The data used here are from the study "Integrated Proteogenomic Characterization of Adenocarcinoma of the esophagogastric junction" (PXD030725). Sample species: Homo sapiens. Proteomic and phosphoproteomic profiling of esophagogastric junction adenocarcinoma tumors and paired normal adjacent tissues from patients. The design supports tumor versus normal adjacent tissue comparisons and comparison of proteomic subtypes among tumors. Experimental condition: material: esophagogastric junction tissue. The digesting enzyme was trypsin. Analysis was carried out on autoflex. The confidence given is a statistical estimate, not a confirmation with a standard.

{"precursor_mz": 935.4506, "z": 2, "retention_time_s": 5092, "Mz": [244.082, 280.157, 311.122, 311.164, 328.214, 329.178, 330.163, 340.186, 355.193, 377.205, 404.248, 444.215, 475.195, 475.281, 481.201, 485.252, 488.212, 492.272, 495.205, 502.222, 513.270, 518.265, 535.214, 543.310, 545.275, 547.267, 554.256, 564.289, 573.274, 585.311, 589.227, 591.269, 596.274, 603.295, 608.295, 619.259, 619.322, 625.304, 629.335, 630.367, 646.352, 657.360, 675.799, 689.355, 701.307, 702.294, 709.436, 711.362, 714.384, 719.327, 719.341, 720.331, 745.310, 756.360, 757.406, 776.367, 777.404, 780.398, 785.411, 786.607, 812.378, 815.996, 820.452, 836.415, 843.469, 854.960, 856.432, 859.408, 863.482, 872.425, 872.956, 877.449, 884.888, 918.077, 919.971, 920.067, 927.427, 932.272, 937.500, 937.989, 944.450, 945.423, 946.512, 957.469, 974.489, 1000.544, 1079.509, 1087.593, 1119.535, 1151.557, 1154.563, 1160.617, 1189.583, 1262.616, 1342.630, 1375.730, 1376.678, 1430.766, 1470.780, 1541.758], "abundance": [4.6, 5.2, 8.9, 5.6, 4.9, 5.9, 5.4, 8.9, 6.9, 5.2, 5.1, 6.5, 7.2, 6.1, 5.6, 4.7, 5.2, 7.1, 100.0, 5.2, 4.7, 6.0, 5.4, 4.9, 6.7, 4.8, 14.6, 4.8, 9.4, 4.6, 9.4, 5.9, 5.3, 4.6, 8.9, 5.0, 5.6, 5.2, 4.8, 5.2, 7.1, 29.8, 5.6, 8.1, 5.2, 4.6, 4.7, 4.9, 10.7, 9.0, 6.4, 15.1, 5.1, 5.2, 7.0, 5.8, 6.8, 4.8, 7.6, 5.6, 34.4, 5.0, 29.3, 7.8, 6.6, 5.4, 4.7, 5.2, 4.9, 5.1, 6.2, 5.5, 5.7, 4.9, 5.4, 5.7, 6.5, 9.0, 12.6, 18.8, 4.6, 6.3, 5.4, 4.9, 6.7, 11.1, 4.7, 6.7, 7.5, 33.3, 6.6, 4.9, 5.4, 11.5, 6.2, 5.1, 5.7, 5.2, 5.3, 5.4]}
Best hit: SLQDFQPELFGLPSYE [firm]
Molecular formula: C87H124N18O28; Explained intensity: 38%; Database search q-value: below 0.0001; From protein: Pseudouridine-5'-phosphatase (PUDP, Q08623); Protein positions: 213-228; Taxon: Homo sapiens; Termini: one end was not made by the enzyme
Fragment annotation:
311.122,y2
495.205,y4
608.295,y5
812.378,y7
1151.557,y10
329.178,b3
444.215,b4
591.269,b5
719.341,b6
945.423,b8
1262.616,b11
311.164,b3-H2O
573.274,b5-H2O
701.307,b6-H2O
702.294,b6-NH3
927.427,b8-H2O
1541.758,b14-H2O
340.186,int PEL
355.193,int GLPS
488.212,int DFQP
657.360,int PELFGL